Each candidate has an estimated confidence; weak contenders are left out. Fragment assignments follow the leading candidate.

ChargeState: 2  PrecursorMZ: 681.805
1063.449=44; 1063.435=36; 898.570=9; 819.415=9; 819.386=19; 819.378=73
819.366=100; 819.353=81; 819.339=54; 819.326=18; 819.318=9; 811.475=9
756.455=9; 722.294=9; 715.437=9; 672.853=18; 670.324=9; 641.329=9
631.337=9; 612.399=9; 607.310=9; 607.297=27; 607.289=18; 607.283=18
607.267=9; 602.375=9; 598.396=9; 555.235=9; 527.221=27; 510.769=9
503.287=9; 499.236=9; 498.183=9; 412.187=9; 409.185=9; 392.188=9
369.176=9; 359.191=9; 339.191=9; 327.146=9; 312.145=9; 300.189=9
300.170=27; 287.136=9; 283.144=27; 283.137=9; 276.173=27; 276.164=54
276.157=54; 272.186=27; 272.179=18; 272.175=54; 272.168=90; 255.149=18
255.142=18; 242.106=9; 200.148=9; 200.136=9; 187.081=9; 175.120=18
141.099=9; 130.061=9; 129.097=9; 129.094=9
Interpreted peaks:
ion	m/z
y1	175.120
y2	276.164
y5	607.267
y6	722.294
y7	819.353
y9	1063.435
b2	300.170
a2	272.175
First choice: WLEDPDSEDTR - high
Chemical formula: C57H83N15O24 | Calculated mass: 1361.5735 Da | Matched intensity: 22% | Neutral mass: 1361.595 Da

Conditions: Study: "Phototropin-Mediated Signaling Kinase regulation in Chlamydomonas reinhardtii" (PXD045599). Sample from Chlamydomonas reinhardtii. Enzyme used for proteolysis: trypsin. Data were collected on TripleTOF 5600.